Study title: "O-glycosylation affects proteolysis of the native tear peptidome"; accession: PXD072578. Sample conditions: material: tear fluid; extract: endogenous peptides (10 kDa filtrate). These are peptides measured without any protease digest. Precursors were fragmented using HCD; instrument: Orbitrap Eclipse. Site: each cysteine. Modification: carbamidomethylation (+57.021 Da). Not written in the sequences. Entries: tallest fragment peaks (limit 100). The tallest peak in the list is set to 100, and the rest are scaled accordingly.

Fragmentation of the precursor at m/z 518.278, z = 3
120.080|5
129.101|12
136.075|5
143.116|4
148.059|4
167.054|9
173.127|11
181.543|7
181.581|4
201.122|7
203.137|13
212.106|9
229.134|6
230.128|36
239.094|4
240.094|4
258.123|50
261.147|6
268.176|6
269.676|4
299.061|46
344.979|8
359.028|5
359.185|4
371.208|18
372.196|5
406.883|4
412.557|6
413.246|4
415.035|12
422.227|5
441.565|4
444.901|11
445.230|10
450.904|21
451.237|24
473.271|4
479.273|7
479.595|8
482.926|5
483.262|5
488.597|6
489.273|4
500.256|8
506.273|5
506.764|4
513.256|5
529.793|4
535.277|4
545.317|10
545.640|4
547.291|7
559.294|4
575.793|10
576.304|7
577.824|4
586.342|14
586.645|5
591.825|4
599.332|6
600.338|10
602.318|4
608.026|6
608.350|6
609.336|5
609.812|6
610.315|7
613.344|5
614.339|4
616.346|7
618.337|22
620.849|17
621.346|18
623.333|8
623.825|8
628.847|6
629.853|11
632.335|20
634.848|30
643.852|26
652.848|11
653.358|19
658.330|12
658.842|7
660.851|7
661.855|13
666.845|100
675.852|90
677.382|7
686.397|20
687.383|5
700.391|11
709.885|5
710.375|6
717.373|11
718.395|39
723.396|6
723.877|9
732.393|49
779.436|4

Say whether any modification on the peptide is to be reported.
Yes, the following: oxidation on M5.

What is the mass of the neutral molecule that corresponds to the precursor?
The calculation (m/z − 1.00728) × 3 returns 1551.812 Da.

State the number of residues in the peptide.
14 residues in total.

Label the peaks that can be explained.
- y2, 203.137
- y7, 779.436
- b6, 717.373
- b6^2, 359.185
- b10^2, 575.793
- b11^2, 632.335
- b12^2, 675.852
- b13^2, 732.393
- b2-NH3, 268.176
- b11-H2O^2, 623.333
- b11-NH3^2, 623.825
- b12-H2O^2, 666.845
- b13-H2O^2, 723.396
- b13-NH3^2, 723.877
- immonium Y, 136.075

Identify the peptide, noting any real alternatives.
KRLGM(ox)DGYRGISLA (confidence 99%)